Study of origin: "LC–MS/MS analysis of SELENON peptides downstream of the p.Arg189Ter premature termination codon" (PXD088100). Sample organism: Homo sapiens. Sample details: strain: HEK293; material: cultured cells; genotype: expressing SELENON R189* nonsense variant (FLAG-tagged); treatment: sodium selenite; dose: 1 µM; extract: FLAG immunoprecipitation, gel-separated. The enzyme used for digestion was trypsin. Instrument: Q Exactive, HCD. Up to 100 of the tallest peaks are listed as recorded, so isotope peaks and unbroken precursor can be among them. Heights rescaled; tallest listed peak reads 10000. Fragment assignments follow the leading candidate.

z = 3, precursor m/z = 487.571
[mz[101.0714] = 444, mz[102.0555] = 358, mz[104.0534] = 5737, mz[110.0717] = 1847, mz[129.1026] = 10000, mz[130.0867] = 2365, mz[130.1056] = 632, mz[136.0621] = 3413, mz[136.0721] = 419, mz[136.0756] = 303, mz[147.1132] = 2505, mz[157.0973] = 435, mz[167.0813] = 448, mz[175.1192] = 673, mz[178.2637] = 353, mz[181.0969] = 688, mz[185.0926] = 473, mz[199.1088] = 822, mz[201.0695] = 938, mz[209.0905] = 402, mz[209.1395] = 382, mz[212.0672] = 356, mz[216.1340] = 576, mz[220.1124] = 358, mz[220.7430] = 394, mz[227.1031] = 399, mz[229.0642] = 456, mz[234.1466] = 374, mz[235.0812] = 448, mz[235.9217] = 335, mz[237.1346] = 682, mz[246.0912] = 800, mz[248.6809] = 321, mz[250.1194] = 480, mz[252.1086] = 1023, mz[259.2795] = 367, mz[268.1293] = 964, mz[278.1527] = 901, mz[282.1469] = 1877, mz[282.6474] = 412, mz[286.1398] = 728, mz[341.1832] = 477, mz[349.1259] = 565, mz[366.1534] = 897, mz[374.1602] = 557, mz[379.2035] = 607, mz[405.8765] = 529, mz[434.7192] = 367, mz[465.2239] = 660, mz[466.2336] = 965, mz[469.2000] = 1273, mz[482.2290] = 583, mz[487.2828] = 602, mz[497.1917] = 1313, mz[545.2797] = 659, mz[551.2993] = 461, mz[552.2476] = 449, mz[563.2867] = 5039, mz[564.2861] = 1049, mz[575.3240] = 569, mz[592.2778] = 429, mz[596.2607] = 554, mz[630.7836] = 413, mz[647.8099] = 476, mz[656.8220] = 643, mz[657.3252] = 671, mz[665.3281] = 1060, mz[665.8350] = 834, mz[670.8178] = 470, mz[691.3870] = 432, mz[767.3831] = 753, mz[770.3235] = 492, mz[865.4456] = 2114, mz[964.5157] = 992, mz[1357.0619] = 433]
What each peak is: y1 at 147.1132, y2 at 278.1527, y3 at 379.2035, y4 at 466.2336, y5 at 563.2867, y5^2+ at 282.1469, y6 at 691.3870, y8 at 865.4456, y9 at 964.5157, y10^2+ at 551.2993, y11^3+ at 405.8765, y12^2+ at 665.3281, b2 at 246.0912, b4 at 497.1917, b5 at 596.2607, b7 at 770.3235, b11^2+ at 592.2778, y1-H2O at 129.1026, y1-NH3 at 130.0867, y3-H2O^2+ at 181.0969, y5-H2O at 545.2797, y12-NH3^2+ at 656.8220, b2-NH3 at 229.0642, a4 at 469.2000, int PS-CO at 157.0973, int PS-H2O at 167.0813, int PS at 185.0926, int HV-CO at 209.1395, int SK at 216.1340, int HV at 237.1346, int NH at 252.1086, int PST-H2O at 268.1293, int PST at 286.1398, int NNH at 366.1534, int NNHV at 465.2239, Imm-M at 104.0534, Imm-H at 110.0717, y1-H2O M+1 at 130.1056, y5^2+ M+1 at 282.6474, y5 M+1 at 564.2861, y12-NH3^2+ M+1 at 657.3252, y12^2+ M+1 at 665.8350
Sequences that fit:
  MNNHVSSKPSTMK	very strong
Matched intensity: 75%
Backbone bonds with an ion: 11 of 12
From protein: Fatty acid CoA ligase Acsl3 (ACSL3, O95573)
Residues: 1-13
Neutral mass: 1459.691 Da